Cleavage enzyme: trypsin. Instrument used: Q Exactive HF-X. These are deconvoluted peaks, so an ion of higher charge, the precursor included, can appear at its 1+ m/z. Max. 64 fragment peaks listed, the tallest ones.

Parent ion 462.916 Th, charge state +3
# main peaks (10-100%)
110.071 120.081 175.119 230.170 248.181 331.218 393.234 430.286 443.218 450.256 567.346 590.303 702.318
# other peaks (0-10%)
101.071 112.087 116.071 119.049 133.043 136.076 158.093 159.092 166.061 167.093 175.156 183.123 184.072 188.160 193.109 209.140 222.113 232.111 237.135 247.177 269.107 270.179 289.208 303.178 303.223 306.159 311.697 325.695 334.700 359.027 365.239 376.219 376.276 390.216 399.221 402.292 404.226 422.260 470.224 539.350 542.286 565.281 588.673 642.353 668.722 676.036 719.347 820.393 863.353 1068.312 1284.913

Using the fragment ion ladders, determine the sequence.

Precursor neutral mass is 1385.726 Da (m/z 462.916, charge state 3+).

y ladder, starting at 19.018 for water plus a proton, read from the C-terminus:
y1 175.119: +156.101 = R
y2 303.178: +128.059 = Q
y3 404.226: +101.048 = T
y4 590.303: +186.077 = W
y5 719.347: +129.044 = E
y6 820.393: +101.046 = T
From the last y ion up to MH+: 566.34 = a gap, not read here

b ions read from the N-terminal end; the starting point is a proton (1.007):
b1 331.218: +330.211 = T with the terminal +229.16
b2 430.286: +99.068 = V
b3 567.346: +137.060 = H

The sequence assigned to this spectrum is [TMT6plex]-TVHTEWTQR, and its computed mass is 1385.725 Da.

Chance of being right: 0.99
What each peak is: 175.12 -> y1, 303.18 -> y2, 404.23 -> y3, 590.30 -> y4, 719.35 -> y5, 820.39 -> y6, 331.22 -> b1, 430.29 -> b2, 567.35 -> b3, 334.70 -> b4²⁺, 399.22 -> b5²⁺, 158.09 -> y1-NH3, 702.32 -> y5-NH3, 470.22 -> y7-H2O²⁺, 325.70 -> b4-H2O²⁺, 390.22 -> b5-H2O²⁺, 303.22 -> a1, 402.29 -> a2, 539.35 -> a3, 209.14 -> VH-CO internal, 237.14 -> VH internal, 101.07 -> imm(Q), 110.07 -> imm(H), 112.09 -> imm(R-NH3), 159.09 -> imm(W), 230.17 -> cleaved tag